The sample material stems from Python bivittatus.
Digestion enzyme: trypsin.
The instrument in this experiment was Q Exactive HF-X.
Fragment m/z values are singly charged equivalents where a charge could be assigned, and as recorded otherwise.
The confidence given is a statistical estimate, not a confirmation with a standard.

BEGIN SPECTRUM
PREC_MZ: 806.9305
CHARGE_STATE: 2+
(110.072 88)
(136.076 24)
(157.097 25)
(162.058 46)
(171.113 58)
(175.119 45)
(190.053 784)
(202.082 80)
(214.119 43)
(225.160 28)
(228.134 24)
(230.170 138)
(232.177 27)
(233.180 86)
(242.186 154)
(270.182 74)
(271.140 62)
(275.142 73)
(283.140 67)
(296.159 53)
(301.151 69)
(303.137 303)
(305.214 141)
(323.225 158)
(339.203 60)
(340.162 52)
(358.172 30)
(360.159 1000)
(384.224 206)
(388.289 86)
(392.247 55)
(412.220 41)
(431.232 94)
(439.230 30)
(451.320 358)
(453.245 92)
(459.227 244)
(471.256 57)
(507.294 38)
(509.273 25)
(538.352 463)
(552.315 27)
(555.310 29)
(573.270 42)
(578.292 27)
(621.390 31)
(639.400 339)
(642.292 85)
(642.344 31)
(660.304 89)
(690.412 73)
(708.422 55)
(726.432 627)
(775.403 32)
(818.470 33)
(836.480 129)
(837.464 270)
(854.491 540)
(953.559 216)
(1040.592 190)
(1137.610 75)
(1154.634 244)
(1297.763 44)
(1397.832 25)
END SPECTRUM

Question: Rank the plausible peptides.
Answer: {"[+42.0106]-M[+15.9949]IGVNSVQSTSK[+304.2071]": "99%"}

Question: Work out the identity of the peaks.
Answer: 157.097 internal GV, 162.058 a1, 171.113 internal IG, 190.053 b1, 202.082 internal NS, 214.119 internal VN, 228.134 internal VQ, 270.182 internal IGV, 271.140 internal GVN, 275.142 a2, 283.140 internal VNS-18, 296.159 b3-64, 301.151 internal VNS, 303.137 b2, 305.214 whole tag, 358.172 internal GVNS, 360.159 b3, 384.224 internal IGVN, 431.232 a4, 451.320 y1, 459.227 b4, 509.273 b5-64, 538.352 y2, 573.270 b5, 621.390 y3-18, 639.400 y3, 642.292 b6-18, 660.304 b6, 708.422 y4-18, 726.432 y4, 836.480 y5-18, 837.464 y5-17, 854.491 y5, 953.559 y6, 1040.592 y7, 1137.610 y8-17, 1154.634 y8

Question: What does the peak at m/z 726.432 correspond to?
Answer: The ion observed at m/z 726.432 is y4. It represents the last 4 residues (STSK), charge 1+.

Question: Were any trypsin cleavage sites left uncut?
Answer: Zero.

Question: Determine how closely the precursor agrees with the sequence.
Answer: Calculated m/z 806.9304 implies an error of +0.1 ppm.

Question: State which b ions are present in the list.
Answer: b1, b2, b3, b4, b5 and b6.